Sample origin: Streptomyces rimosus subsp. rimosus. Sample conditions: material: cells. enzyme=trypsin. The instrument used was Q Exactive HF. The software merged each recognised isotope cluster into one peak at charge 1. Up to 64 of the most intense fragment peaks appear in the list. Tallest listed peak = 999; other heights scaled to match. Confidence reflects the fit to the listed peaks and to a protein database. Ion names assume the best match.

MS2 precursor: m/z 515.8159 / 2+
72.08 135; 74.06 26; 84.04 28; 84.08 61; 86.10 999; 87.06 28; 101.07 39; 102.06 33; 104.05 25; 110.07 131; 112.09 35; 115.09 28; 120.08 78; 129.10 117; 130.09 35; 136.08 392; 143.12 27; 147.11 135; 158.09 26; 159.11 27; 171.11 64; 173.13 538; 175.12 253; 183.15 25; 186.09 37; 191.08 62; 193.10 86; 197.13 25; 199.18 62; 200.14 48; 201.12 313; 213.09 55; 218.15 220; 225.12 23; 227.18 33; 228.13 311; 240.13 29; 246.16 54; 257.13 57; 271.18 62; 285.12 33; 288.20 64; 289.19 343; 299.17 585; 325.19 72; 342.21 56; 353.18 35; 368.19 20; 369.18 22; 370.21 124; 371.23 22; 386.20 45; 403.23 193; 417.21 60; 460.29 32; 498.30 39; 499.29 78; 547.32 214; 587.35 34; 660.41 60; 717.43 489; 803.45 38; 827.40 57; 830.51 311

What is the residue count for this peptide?
10 residues long.

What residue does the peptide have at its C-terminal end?
The residue is arginine (R).

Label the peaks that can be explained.
y1 +R (175.12), y2 +L (288.20), y4 +TA (460.29), y5 +S (547.32), y6 +L (660.41), y7 +G (717.43), y8 +L (830.51), b2 +SL (201.12), b4 +LG (371.23), y1-NH3 (158.09), y2-NH3 (271.18), y3-NH3 (342.21), a2 (173.13), internal-LG-CO (143.12), internal-LG (171.11), internal-LL-CO (199.18), internal-LL (227.18), imm(T) (74.06), imm(L/I) (86.10), imm(R-NH3) (112.09)

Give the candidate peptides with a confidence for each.
SLLGLSTALR 99%